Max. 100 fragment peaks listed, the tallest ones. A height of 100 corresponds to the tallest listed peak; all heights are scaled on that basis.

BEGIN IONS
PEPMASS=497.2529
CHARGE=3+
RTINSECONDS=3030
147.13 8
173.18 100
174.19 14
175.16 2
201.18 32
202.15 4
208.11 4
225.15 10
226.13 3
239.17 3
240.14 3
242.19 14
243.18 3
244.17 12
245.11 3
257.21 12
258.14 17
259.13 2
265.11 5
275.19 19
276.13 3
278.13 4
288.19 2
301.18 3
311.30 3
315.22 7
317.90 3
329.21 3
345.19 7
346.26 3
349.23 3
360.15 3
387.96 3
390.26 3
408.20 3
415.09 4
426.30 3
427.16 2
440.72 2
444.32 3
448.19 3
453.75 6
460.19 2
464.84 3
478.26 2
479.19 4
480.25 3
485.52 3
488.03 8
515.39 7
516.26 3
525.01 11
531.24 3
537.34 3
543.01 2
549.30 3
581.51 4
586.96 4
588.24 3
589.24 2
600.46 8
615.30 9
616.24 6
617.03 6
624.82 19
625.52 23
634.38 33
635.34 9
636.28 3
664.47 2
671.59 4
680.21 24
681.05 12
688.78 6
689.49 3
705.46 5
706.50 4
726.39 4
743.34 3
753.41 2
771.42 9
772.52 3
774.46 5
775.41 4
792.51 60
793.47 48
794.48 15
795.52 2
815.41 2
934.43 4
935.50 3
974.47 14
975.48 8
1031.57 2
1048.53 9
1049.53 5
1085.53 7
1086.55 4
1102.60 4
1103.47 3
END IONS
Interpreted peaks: 147.13 y1 +K, 275.19 y2 +Q, 390.26 y3 +D, 537.34 y4 +F, 634.38 y5 +P, 771.42 y6 +H, 934.43 y7 +Y, 1048.53 y8 +N, 525.01 y8 2+, 624.82 y10 2+ +SI, 242.19 b2 +IQ, 329.21 b3 +S, 257.21 y2-H2O, 225.15 b2-NH3, 301.18 a3, 258.14 y2-NH3 or y6 3+, 635.34 y5 iso1, 772.52 y6 iso1, 1049.53 y8 iso1
Proposed peptide: IQSINYHPFDQK [firm, 99%]
Modifications: none
Chemical formula: C68H100N18O20
Monoisotopic mass: 1488.7361 Da
Mass error: +0.5 ppm
Measured neutral mass: 1488.737 Da
Order not shown by the fragments: I1-Q2

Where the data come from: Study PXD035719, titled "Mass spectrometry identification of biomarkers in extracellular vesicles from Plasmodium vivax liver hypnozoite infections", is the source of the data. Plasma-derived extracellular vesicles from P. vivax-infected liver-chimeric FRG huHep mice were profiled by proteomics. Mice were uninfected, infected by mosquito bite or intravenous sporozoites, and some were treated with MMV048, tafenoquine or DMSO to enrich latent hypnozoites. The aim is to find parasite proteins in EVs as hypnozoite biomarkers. Peptides were generated by digestion with trypsin. MS/MS on Orbitrap Fusion Lumos, fragmentation by HCD. Fragment masses are of low resolution, good to about 0.5 m/z.